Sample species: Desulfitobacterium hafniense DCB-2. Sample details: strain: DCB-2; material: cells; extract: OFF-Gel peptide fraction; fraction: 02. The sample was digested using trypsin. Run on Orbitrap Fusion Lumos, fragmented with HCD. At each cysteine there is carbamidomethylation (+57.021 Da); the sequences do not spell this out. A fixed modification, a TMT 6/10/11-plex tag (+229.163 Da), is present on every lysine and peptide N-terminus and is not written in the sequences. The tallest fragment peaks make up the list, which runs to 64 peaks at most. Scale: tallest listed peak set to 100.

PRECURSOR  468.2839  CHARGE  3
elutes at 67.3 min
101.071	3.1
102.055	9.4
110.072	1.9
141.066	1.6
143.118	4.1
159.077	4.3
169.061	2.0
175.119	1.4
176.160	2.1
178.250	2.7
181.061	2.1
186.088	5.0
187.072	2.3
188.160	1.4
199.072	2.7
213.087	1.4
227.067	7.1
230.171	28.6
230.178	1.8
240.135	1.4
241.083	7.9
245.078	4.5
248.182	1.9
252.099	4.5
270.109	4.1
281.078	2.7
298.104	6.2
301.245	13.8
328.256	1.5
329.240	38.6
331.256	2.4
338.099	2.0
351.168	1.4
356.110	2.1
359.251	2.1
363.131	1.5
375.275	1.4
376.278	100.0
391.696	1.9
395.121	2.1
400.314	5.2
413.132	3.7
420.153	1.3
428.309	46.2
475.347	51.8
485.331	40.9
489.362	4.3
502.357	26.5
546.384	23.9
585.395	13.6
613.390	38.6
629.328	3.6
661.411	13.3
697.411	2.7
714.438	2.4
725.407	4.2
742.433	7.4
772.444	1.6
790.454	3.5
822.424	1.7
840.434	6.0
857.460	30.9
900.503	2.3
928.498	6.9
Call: VVGQEDAVK (confidence 99%)
PTMs: only the fixed ones
Calculated mass: 1401.8233 Da
Precursor mass error: +4.7 ppm
Share of listed intensity explained: 82%
Protein match: ATPase AAA-2 domain protein (Dhaf_0389, B8G1T3)
Location: 518-526
Assigned peaks:
101.071	3.1 [Imm-Q]
102.055	9.4 [Imm-E]
110.072	1.9 [unknown]
141.066	1.6 [unknown]
143.118	4.1 [unknown]
159.077	4.3 [internal DA-CO]
169.061	2.0 [unknown]
175.119	1.4 [unknown]
176.160	2.1 [unknown]
178.250	2.7 [unknown]
181.061	2.1 [unknown]
186.088	5.0 [internal GQ]
187.072	2.3 [internal DA]
188.160	1.4 [unknown]
199.072	2.7 [unknown]
213.087	1.4 [unknown]
227.067	7.1 [internal ED-H2O]
230.171	28.6 [cleaved tag]
230.178	1.8 [unknown]
240.135	1.4 [unknown]
241.083	7.9 [unknown]
245.078	4.5 [internal ED]
248.182	1.9 [unknown]
252.099	4.5 [unknown]
270.109	4.1 [unknown]
281.078	2.7 [unknown]
298.104	6.2 [unknown]
301.245	13.8 [a1]
328.256	1.5 [unknown]
329.240	38.6 [b1]
331.256	2.4 [unknown]
338.099	2.0 [unknown]
351.168	1.4 [unknown]
356.110	2.1 [unknown]
359.251	2.1 [y1-NH3]
363.131	1.5 [unknown]
375.275	1.4 [unknown]
376.278	100.0 [y1]
391.696	1.9 [unknown]
395.121	2.1 [unknown]
400.314	5.2 [a2]
413.132	3.7 [unknown]
420.153	1.3 [unknown]
428.309	46.2 [b2]
475.347	51.8 [y2]
485.331	40.9 [b3]
489.362	4.3 [unknown]
502.357	26.5 [unknown]
546.384	23.9 [y3]
585.395	13.6 [a4]
613.390	38.6 [b4]
629.328	3.6 [unknown]
661.411	13.3 [y4]
697.411	2.7 [unknown]
714.438	2.4 [a5]
725.407	4.2 [b5-NH3]
742.433	7.4 [b5]
772.444	1.6 [y5-H2O]
790.454	3.5 [y5]
822.424	1.7 [unknown]
840.434	6.0 [b6-NH3]
857.460	30.9 [b6]
900.503	2.3 [y6-H2O]
928.498	6.9 [b7]